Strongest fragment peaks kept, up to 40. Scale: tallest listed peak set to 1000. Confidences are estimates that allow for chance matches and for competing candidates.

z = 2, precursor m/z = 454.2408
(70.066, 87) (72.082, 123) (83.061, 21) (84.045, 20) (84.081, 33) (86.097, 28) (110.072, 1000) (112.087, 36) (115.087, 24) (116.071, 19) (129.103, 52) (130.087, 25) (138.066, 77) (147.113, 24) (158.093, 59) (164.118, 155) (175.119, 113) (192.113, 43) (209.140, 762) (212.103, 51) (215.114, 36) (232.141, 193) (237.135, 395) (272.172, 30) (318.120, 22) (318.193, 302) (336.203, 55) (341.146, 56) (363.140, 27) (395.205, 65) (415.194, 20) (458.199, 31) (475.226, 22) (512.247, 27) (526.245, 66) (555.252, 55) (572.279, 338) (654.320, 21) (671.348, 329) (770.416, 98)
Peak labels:
  175.119 y1
  232.141 y2
  475.226 y4
  572.279 y5
  671.348 y6
  770.416 y7
  237.135 b2
  336.203 b3
  158.093 y1-NH3
  215.114 y2-NH3
  458.199 y4-NH3
  555.252 y5-NH3
  654.320 y6-NH3
  318.193 b3-H2O
  209.140 a2
  212.103 internal PN
  341.146 internal PNE
  70.066 immonium P
  72.082 immonium V
  84.045 immonium E-H2O
  110.072 immonium H
  112.087 immonium R-NH3
Likeliest peptide: HVVPNEGR, probability 0.99
Modifications: none | Formula: C38H62N14O12 | Explained intensity: 85% | Precursor neutral mass: 906.467 Da | Residues the ladder does not order: N5-E6

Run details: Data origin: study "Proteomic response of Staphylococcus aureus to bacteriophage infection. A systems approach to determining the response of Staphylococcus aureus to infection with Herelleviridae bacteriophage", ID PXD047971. Taxon: Staphylococcus aureus. Sample details: strain: SA191REV (sequence type 239); material: cells; medium: LB. Cleavage enzyme: trypsin. The peptides were measured on Q Exactive HF.